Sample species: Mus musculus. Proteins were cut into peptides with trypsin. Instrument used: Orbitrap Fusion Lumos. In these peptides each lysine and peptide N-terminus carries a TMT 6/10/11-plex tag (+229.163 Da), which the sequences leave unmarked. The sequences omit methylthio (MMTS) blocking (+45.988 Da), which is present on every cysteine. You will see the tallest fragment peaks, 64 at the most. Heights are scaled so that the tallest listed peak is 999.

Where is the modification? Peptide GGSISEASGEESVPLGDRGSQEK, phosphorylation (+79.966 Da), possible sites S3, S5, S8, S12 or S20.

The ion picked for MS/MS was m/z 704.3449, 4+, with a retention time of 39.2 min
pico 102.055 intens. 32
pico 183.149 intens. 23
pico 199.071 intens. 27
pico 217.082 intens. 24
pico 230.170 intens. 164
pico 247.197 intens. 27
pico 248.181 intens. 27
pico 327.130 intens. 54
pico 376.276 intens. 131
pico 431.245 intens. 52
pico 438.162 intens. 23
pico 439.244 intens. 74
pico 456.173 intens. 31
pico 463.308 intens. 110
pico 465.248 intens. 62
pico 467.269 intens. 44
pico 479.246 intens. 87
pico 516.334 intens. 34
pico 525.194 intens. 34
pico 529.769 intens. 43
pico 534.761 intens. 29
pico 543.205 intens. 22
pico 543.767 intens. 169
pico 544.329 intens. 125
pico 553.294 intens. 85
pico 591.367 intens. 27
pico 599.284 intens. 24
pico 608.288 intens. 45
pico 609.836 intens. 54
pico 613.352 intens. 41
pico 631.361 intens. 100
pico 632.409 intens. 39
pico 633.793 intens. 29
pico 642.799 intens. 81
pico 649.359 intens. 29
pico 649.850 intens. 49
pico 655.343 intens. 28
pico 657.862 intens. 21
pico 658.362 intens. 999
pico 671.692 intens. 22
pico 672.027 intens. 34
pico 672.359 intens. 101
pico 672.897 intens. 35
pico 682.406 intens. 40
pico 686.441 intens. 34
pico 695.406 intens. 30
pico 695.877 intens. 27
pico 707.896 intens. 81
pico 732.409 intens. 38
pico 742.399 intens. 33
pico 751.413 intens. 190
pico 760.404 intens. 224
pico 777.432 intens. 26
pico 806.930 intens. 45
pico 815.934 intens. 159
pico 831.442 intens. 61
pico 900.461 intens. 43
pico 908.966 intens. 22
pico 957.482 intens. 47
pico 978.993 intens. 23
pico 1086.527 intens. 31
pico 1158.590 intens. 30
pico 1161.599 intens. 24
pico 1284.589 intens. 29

The signal assigned to b5 at 631.361 and b7 at 831.442 is compatible with S8 and not with S5. The modification must be on S8, not on S12, to fit y12 2+ at 751.413, y13 2+ at 815.934 and y15 2+ at 908.966. The assignment to S8 agrees with b4 at 544.329, b5 at 631.361 and b7 at 831.442, while the assignment to S3 does not. The peptide is GGSISEAS[Phospho]GEESVPLGDRGSQEK, with the modification on S8.

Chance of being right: 0.99
Assigned peaks: y10 2+ = 658.36, b6 = 760.40, y12 2+ = 751.41, intact tag = 230.17, y13 2+ = 815.93, y1 = 376.28, b4 = 544.33, b5 = 631.36, y8 2+ = 553.29, y11 2+ = 707.90, y10 3+ = 439.24, b7 = 831.44, y9 2+ = 609.84, b3 = 431.25, y10-NH3 2+ = 649.85, b9-H3PO4 = 957.48, y13-H2O 2+ = 806.93, y6 2+ = 467.27, b8-H3PO4 = 900.46, b5-H2O = 613.35, a6 = 732.41, a4 = 516.33, b6-H2O = 742.40, E immonium = 102.06, b10-H3PO4 = 1086.53, y10-H2O 2+ = 649.36, internal SE-H2O = 199.07, y5 = 777.43, internal SE = 217.08, y17-H3PO4 2+ = 978.99, y15 2+ = 908.97